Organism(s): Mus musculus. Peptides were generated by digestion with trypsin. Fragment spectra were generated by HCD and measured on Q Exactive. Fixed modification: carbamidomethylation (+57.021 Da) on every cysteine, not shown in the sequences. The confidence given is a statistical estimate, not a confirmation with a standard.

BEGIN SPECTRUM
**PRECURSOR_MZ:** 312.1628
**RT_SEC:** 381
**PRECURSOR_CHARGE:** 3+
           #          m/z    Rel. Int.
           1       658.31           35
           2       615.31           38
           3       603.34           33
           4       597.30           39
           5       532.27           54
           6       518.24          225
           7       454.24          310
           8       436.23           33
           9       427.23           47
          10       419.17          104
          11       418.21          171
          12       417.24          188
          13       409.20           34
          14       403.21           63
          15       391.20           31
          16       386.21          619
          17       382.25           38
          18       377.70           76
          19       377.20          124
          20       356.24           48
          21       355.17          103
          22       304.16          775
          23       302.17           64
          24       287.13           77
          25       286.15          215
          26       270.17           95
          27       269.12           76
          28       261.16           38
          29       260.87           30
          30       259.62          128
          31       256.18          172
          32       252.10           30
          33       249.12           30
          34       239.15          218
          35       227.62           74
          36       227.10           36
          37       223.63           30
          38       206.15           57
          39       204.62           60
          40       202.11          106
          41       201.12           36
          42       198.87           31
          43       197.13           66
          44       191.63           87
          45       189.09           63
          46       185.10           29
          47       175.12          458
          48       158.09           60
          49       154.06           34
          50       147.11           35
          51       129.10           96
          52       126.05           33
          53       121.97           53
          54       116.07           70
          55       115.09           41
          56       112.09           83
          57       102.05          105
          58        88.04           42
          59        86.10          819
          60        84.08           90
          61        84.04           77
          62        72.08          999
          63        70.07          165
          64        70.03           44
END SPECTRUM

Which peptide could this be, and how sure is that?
{"VRM[Oxidation]DLER": "secure, 99%"}

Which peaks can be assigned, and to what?
- 175.12: y1+
- 304.16: y2+
- 417.24: y3+
- 532.27: y4+
- 418.21: y6++
- 256.18: b2+
- 403.21: b3+
- 202.11: b3++
- 518.24: b4+
- 259.62: b4++
- 158.09: y1-NH3+
- 286.15: y2-H2O+
- 287.13: y2-NH3+
- 615.31: y5-CH4SO+
- 386.21: y6-CH4SO++
- 409.20: y6-H2O++
- 239.15: b2-NH3+
- 454.24: b4-CH4SO+
- 419.17: internal RM[Oxidation]D
- 72.08: imm(V)
- 84.04: imm(E-H2O)
- 86.10: imm(L/I)
- 88.04: imm(D)
- 102.05: imm(E)
- 112.09: imm(R-NH3)